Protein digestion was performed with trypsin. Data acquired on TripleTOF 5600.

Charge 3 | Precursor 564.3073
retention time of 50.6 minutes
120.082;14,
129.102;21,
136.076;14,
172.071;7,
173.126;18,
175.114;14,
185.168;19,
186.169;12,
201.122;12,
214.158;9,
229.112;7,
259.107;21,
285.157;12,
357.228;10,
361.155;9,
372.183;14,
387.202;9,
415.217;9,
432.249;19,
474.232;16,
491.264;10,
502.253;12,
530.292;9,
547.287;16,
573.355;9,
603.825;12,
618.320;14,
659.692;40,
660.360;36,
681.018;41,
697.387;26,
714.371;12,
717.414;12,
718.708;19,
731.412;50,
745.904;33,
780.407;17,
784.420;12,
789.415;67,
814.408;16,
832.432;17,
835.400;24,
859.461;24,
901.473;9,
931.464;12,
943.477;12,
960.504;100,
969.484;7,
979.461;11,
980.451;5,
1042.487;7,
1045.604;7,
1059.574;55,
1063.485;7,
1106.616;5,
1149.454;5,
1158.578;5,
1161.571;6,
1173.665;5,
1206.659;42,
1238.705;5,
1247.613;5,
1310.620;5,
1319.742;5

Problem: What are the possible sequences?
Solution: {"LSGNLFVTQALDREK": 0.99}

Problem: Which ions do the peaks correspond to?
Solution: 432.249 -> y3; 547.287 -> y4; 660.360 -> y5; 859.461 -> y7; 1059.574 -> y9; 530.292 -> y9²⁺; 1206.659 -> y10; 603.825 -> y10²⁺; 1319.742 -> y11; 745.904 -> y13²⁺; 789.415 -> y14²⁺; 201.122 -> b2; 372.183 -> b4; 731.412 -> b7; 960.504 -> b9; 129.102 -> y1-H2O; 780.407 -> y14-H2O²⁺; 714.371 -> b7-NH3; 943.477 -> b9-NH3; 173.126 -> a2; 172.071 -> int GN; 285.157 -> int GNL; 120.082 -> Imm-F